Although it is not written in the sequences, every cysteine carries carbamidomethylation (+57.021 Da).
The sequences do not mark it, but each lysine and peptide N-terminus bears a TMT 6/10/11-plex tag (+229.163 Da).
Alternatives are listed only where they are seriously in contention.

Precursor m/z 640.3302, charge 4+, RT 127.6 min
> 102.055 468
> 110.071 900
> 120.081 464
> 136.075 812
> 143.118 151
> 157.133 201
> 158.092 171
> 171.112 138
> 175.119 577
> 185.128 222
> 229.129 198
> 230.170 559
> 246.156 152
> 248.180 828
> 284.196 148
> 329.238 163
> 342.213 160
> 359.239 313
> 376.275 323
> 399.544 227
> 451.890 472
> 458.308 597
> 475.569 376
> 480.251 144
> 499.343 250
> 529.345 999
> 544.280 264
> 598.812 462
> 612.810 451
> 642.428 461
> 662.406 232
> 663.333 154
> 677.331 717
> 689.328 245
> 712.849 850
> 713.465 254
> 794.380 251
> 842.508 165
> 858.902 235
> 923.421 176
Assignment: VVAYHCQHEAYEEALAVLAR
Probability correct: 99%
Modified residues: only the fixed ones; Molecular formula: C111[13C]4H177N30[15N]O33S; Precursor mass error: -1.3 ppm; Share of listed intensity explained: 82%; Backbone bonds with an ion: 17 of 19; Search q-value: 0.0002; Protein match: Vacuolar protein sorting-associated protein 18 homolog (Vps18, Q8R307); Taxon: Mus musculus; Precursor neutral mass: 2557.292 Da; Order not fixed by the main ion series: V2-A3, H5-C6
Assignments:
y5: 529.345
imm H: 110.071
b10^2: 712.849
imm Y: 136.075
b9^2: 677.331
y4: 458.308
y1: 175.119
whole tag: 230.170
b9^3: 451.890
imm E: 102.055
y6: 642.428
b8^2: 612.810
b10^3: 475.569
y3: 359.239
b7^2: 544.280
y7: 713.465
b11^2: 794.380
b3: 499.343
b12^2: 858.902
b4: 662.406
internal-AL: 185.128
internal-AL-CO: 157.133
y2-NH3: 229.129
b13^2: 923.421
y1-NH3: 158.092
y8: 842.508
b1: 329.238
y3-NH3: 342.213
y2: 246.156
internal-VA-CO: 143.118
internal-LAV: 284.196
b6^2: 480.251
internal-VA: 171.112

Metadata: The sample was obtained from Mus musculus. Sample conditions: material: primary lung fibroblasts; tmt channels: control, hypoosmotic, hyperosmotic, low temperature, high temperature (duplicates) mixed in one run. Peptides were produced with trypsin as the protease. The fragmentation method was HCD, and the measurements were made on Q Exactive.